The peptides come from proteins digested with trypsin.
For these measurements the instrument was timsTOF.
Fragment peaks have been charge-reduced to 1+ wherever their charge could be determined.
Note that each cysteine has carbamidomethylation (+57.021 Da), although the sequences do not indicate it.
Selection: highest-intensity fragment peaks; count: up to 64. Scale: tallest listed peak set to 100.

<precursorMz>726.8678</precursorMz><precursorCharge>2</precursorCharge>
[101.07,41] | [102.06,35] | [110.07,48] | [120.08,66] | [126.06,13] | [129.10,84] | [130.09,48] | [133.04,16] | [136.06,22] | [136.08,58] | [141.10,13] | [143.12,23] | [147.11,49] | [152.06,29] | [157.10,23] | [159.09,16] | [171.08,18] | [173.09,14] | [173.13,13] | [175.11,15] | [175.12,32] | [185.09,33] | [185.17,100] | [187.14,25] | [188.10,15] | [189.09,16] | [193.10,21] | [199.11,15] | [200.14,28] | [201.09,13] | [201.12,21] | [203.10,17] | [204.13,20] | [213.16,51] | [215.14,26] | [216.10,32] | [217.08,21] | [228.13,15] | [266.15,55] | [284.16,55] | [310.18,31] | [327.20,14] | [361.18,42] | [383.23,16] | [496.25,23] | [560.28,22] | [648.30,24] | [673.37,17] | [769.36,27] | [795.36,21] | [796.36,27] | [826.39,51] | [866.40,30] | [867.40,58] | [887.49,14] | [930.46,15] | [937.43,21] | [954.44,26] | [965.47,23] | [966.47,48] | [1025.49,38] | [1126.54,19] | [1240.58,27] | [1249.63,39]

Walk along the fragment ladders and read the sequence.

Since the precursor at m/z 726.8678 has charge 2+, its neutral mass is 1451.721 Da.

The y ladder begins at 19.018 (water plus a proton) and is read from the C-terminus:
y1 147.11: +128.09 = K
y2 310.18: +163.07 = Y
y3 496.25: +186.07 = W
y5 769.36: +273.11 = a gap, perhaps C(+57.02) + L/I, or S + W
y6 826.39: +57.03 = G
y7 954.44: +128.05 = Q
y8 1025.49: +71.05 = A
y9 1126.54: +101.05 = T
y10 1240.58: +114.04 = N
From the last y ion up to MH+: 212.15 = a gap, perhaps L/I + V

b series, N-terminal residue first, counted from a proton (1.007):
b2 213.16: +212.15 = a gap, perhaps L/I + V
b3 327.20: +114.04 = N

Sequence with mass gaps: [212.15]NTAQG[273.11]WYK.

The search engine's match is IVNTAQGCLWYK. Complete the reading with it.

212.15 = IV (calculated 212.152)
273.11 = C(+57.02)L (calculated 273.115)
Peptide mass: 1451.723 Da (calculated).

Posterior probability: 99%
What each peak is:
101.07 → immonium Q
129.10 → y(1)-18
130.09 → y(1)-17
133.04 → immonium C(cam)
136.08 → immonium Y
147.11 → y(1)
159.09 → immonium W
185.17 → a(2)
213.16 → b(2)
310.18 → y(2)
327.20 → b(3)
496.25 → y(3)
769.36 → y(5)
826.39 → y(6)
937.43 → y(7)-17
954.44 → y(7)
1025.49 → y(8)
1126.54 → y(9)
1240.58 → y(10)